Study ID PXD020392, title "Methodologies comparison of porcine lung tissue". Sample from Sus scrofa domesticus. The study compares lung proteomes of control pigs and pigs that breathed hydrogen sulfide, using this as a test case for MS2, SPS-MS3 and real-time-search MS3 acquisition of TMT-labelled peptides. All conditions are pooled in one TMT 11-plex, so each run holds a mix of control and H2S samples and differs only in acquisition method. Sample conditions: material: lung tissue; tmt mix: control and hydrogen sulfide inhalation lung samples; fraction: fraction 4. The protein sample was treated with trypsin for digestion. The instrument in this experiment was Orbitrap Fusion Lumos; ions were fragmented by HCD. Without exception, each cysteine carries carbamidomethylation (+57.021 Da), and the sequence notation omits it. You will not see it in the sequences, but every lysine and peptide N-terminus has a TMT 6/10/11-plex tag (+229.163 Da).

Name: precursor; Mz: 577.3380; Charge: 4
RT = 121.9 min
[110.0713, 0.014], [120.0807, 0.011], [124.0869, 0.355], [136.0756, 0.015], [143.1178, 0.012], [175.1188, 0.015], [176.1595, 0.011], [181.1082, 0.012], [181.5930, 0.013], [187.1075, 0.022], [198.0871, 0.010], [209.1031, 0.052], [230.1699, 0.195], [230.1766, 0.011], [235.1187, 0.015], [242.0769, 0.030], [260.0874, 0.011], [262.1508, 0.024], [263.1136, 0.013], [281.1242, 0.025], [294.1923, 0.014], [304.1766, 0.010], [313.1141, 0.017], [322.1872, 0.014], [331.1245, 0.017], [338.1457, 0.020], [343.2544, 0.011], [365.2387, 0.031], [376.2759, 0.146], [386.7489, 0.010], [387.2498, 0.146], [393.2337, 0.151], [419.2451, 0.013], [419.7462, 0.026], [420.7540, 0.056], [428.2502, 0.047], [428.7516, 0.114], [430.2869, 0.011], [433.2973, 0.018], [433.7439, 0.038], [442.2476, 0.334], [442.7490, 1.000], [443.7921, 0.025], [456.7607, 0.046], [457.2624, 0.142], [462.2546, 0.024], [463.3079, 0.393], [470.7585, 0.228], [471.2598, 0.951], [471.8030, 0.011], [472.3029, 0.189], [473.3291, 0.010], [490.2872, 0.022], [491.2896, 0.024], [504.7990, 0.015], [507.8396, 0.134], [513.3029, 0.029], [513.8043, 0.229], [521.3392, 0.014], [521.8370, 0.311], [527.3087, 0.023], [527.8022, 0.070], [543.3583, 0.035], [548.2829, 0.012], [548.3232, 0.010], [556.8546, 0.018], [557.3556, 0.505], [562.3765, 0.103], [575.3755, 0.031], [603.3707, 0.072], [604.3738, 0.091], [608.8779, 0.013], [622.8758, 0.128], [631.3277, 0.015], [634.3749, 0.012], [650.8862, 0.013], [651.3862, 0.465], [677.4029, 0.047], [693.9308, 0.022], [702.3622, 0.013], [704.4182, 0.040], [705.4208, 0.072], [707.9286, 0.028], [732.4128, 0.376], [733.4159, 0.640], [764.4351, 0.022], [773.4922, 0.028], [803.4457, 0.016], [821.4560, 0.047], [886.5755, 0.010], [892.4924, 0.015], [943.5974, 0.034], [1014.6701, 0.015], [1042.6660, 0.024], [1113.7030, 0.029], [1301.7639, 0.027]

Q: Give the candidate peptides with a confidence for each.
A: KADIGVAMGIAGSDVSK (confidence 99%)

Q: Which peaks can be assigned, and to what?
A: 230.1699 = cleaved tag | 242.0769 = int GSD-H2O | 260.0874 = int GSD | 331.1245 = int AGSD | 376.2759 = y1 | 387.2498 = b3 2+ | 443.7921 = b4 2+ | 463.3079 = y2 | 472.3029 = b5 2+ | 521.8370 = b6 2+ | 557.3556 = b7 2+ | 562.3765 = y3 | 622.8758 = b8 2+ | 651.3862 = b9 2+ | 677.4029 = y4 | 707.9286 = b10 2+ | 764.4351 = y5 | 773.4922 = b3 | 803.4457 = y6-H2O | 821.4560 = y6 | 886.5755 = b4 | 892.4924 = y7 | 943.5974 = b5 | 1014.6701 = a6 | 1042.6660 = b6 | 1113.7030 = b7 | 1301.7639 = b9